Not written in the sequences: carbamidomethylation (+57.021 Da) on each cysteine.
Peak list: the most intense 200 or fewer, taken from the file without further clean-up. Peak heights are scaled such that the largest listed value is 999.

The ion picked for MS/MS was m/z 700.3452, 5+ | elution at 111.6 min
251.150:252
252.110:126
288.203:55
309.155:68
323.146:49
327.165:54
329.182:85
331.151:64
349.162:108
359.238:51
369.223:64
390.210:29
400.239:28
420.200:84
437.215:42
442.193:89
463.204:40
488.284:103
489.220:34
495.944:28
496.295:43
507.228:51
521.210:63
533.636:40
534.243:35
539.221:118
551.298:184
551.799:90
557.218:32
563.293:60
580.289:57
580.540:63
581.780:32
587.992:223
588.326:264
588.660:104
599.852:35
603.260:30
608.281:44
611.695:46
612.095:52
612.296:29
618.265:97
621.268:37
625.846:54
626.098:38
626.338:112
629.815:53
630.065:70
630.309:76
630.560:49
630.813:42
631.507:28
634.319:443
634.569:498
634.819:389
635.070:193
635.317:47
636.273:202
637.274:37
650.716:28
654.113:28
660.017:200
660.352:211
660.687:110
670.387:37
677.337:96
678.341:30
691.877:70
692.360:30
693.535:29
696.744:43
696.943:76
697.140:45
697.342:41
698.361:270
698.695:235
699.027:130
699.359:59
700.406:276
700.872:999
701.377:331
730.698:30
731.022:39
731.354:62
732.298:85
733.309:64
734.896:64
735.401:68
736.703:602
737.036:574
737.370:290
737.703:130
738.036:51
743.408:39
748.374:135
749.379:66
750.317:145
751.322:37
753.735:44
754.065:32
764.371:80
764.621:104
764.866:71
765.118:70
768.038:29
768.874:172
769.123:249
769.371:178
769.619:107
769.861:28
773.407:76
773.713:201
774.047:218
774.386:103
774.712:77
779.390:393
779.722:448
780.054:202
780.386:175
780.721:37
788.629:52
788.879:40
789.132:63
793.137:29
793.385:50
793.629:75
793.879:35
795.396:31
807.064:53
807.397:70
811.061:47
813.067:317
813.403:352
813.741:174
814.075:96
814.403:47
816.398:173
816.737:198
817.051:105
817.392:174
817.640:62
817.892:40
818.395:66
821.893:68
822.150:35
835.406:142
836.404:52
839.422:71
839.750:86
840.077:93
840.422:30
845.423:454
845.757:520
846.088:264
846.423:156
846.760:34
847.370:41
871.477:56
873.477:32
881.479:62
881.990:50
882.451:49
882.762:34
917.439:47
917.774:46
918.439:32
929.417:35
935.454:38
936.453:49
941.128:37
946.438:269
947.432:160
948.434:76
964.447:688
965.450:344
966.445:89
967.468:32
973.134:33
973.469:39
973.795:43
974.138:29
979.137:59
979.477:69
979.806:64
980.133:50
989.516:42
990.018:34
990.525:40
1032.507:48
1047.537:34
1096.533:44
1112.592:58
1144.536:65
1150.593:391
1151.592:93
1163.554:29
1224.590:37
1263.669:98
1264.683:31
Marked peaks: 359.238 = y3 +LAR; 488.284 = y4 +E; 599.852 = y10 2+; 400.239 = y10 3+; 743.408 = y13 2+ +SAE; 495.944 = y13 3+; 533.636 = y14 3+ +L; 881.479 = y15 2+ +Y; 587.992 = y15 3+; 626.338 = y16 3+ +D; 989.516 = y17 2+ +T; 660.017 = y17 3+; 698.361 = y18 3+ +D; 736.703 = y19 3+ +D; 779.390 = y20 3+ +Q; 813.067 = y21 3+ +T; 845.423 = y22 3+ +P; 917.439 = y24 3+ +SE; 941.128 = y25 3+ +A; 979.137 = y26 3+ +N; 329.182 = b3 +TLN; 563.293 = b5 +PH; 677.337 = b6 +N; 748.374 = b7 +A; 835.406 = b8 +S; 964.447 = b9 +E; 581.780 = b11 2+ +PT; 734.896 = y13-NH3 2+; 731.354 = b7-NH3; 817.392 = b8-H2O; 946.438 = b9-H2O; 1144.536 = b11-H2O; 936.453 = a9; 696.744 = precursor-H2O 5+; 696.943 = precursor-NH3 5+; 252.110 = internal-HN; 309.155 = internal-PTQ-H2O; 323.146 = internal-HNA; 327.165 = internal-PTQ; 349.162 = internal-NPH; 420.200 = internal-PHNA; 442.193 = internal-PTQD; 463.204 = internal-NPHN; 507.228 = internal-PHNAS; 557.218 = internal-PTQDD; 636.273 = internal-PHNASE; 588.326 = y15 3+ M+1; 588.660 = y15 3+ M+2; 637.274 = internal-PHNASE M+1; 660.352 = y17 3+ M+1; 660.687 = y17 3+ M+2; 678.341 = b6 M+1; 697.140 = precursor-NH3 5+ M+1; 697.342 = precursor-NH3 5+ M+2; 698.695 = y18 3+ M+1; 699.027 = y18 3+ M+2; 699.359 = y18 3+ M+3; 735.401 = y13-NH3 2+ M+1; 737.036 = y19 3+ M+1; 737.370 = y19 3+ M+2; 737.703 = y19 3+ M+3; 749.379 = b7 M+1; 779.722 = y20 3+ M+1; 780.054 = y20 3+ M+2; 780.386 = y20 3+ M+3; 813.403 = y21 3+ M+1; 813.741 = y21 3+ M+2; 814.075 = y21 3+ M+3; 818.395 = b8-H2O M+1; 836.404 = b8 M+1; 845.757 = y22 3+ M+1; 846.088 = y22 3+ M+2; 846.423 = y22 3+ M+3; 917.774 = y24 3+ M+1; 965.450 = b9 M+1; 966.445 = b9 M+2; 979.477 = y26 3+ M+1; 979.806 = y26 3+ M+2; 980.133 = y26 3+ M+3; 990.018 = y17 2+ M+1; 990.525 = y17 2+ M+2
Hits: {"TLNPHNASEPTQDDTDYLSAERVALRDELAR": "99%"}
Chemical formula: C146H233N45O55
Theoretical neutral mass: 3496.6819 Da
Intensity explained: 52%
Bond coverage: 18 of 30
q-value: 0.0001
Species: Leishmania tarentolae
Order taken from the database: T1-N3, P4-H5, S19-E21, R22-D27, L29-R31

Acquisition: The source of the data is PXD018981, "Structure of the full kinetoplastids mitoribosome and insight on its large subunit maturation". Organisms in this study: Leishmania tarentolae and Trypanosoma cruzi cruzi. Digestion enzyme: trypsin. Spectra were acquired by HCD fragmentation; the instrument was Q Exactive.